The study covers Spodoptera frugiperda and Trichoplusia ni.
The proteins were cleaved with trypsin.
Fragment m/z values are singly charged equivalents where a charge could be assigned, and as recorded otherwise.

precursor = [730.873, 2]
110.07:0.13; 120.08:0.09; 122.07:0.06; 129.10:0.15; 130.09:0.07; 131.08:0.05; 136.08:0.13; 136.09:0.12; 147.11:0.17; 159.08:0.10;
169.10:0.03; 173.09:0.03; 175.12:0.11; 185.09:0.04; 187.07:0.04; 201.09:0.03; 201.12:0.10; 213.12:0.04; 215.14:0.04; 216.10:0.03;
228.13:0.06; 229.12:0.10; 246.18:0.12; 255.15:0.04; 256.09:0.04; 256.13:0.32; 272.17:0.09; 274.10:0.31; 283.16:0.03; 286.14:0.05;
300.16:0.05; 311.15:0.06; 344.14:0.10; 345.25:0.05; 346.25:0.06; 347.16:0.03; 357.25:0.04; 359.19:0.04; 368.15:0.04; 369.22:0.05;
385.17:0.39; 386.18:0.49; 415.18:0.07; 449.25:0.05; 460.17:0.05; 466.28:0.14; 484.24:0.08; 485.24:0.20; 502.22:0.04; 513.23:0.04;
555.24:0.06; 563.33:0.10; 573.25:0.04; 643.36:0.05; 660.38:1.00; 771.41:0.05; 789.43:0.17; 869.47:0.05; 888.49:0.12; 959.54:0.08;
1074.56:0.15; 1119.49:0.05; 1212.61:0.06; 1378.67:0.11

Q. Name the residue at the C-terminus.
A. The residue is arginine (R).

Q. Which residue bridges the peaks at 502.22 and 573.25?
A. Delta = 71.03; match: alanine (A) (residue mass 71.04).

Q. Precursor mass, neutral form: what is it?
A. 1459.731 Da, obtained as 2 × (m/z − 1.00728).

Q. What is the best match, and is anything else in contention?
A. SADIDAVEPPPPPR
Probability: 99%
Other contenders: none close

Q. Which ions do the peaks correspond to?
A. 131.08 = a_2 | 159.08 = b_2 | 175.12 = y_1 | 187.07 = internal AD | 201.12 = internal DI-CO | 229.12 = internal DI | 255.15 = y_2-NH3 | 256.09 = b_3-H2O | 272.17 = y_2 | 274.10 = b_3 | 286.14 = internal DAV | 300.16 = internal ADI | 344.14 = internal DID | 415.18 = internal ADID | 449.25 = y_4-NH3 | 466.28 = y_4 | 502.22 = b_5 | 555.24 = b_6-H2O | 563.33 = y_5 | 573.25 = b_6 | 643.36 = y_6-NH3 | 660.38 = y_6 | 771.41 = y_7-H2O | 789.43 = y_7 | 888.49 = y_8 | 959.54 = y_9 | 1074.56 = y_10

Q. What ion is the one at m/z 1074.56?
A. What appears at m/z 1074.56 is y_10, namely the last 10 residues (DAVEPPPPPR), charge 1+.